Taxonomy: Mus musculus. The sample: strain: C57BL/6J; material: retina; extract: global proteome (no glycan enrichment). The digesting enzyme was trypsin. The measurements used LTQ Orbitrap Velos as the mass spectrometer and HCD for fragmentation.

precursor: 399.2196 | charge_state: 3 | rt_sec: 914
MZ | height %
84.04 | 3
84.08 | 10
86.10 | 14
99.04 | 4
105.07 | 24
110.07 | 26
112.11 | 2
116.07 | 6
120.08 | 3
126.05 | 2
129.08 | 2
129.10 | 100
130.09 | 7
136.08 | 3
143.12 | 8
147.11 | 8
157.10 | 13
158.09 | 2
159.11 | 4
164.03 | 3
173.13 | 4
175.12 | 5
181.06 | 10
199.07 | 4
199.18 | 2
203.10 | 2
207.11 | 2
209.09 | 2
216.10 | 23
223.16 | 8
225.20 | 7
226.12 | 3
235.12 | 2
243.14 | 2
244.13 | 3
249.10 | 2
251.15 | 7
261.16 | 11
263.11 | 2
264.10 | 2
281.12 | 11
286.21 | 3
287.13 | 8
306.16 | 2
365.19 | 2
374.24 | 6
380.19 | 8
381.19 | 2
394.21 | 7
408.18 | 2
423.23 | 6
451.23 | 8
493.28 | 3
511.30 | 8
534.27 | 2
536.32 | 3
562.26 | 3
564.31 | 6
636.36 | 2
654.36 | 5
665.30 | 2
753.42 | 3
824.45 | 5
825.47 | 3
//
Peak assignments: 147.11 [y1] | 261.16 [y2] | 374.24 [y3] | 511.30 [y4] | 654.36 [y5] | 753.42 [y6] | 824.45 [y7] | 157.10 [b2] | 244.13 [b3] | 130.09 [y1-NH3] | 636.36 [y5-H2O] | 226.12 [b3-H2O] | 129.10 [a2] | 216.10 [int. SQ] | 223.16 [int. HI-CO] | 251.15 [int. HI] | 263.11 [int. E(me)H-H2O] | 281.12 [int. E(me)H] | 287.13 [int. SQA] | 380.19 [int. VE(me)H] | 394.21 [int. E(me)HI] | 451.23 [int. AVE(me)H] | 493.28 [int. VE(me)HI] | 84.04 [imm(Q-NH3)] | 84.08 [imm(K-NH3)] | 86.10 [imm(L/I)] | 110.07 [imm(H)]
Candidates, best first:
#1 GVSQAVE(me)HINK: 0.90
PTMs: methylation on E7
Precursor mass error: +1.1 ppm
Share of listed intensity explained: 68%
Backbone bonds with an ion: 9 of 10
Stretches of unproven order: G1-V2